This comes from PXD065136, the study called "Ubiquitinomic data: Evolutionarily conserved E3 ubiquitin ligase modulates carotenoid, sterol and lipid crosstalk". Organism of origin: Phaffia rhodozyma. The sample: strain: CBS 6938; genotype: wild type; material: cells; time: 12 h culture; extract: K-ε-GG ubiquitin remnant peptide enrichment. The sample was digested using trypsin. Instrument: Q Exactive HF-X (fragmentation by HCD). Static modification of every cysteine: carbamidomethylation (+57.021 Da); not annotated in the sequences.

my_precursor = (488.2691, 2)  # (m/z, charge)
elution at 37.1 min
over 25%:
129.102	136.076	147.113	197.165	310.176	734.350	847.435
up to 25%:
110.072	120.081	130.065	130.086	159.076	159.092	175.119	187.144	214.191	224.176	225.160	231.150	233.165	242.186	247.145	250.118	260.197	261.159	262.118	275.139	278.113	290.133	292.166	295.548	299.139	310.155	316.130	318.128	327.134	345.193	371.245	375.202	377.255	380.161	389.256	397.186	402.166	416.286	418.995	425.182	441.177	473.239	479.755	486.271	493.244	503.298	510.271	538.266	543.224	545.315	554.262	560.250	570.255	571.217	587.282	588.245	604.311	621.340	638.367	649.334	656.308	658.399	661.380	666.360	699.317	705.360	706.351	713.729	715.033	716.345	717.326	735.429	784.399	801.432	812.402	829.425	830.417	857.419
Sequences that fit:
1) KIFNYYK: firm
Chemical formula: C49H70N10O11; Calculated mass: 974.5226 Da; Mass error: +1.1 ppm; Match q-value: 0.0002; From protein: Transaldolase (A0A0F7SQE1); Position in protein: 209-215; Species: Phaffia rhodozyma
Peak labels:
120.081 immonium F
129.102 y1-H2O
130.086 y1-NH3
136.076 immonium Y
147.113 y1
214.191 a2
224.176 b2-H2O
225.160 b2-NH3
233.165 int. IF-CO
242.186 b2
250.118 int. NY-CO
261.159 int. IF
262.118 int. FN
278.113 int. NY
292.166 y2-H2O
299.139 int. YY-CO
310.176 y2
327.134 int. YY
371.245 b3-H2O
375.202 int. IFN
389.256 b3
425.182 int. FNY
441.177 int. NYY
473.239 y3
479.755 prec-NH3(2+)
486.271 b4-NH3
503.298 b4
538.266 int. IFNY
570.255 y4-NH3
587.282 y4
588.245 int. FNYY
638.367 a5
649.334 b5-NH3
666.360 b5
717.326 y5-NH3
734.350 y5
801.432 a6
812.402 b6-NH3
829.425 b6
847.435 y6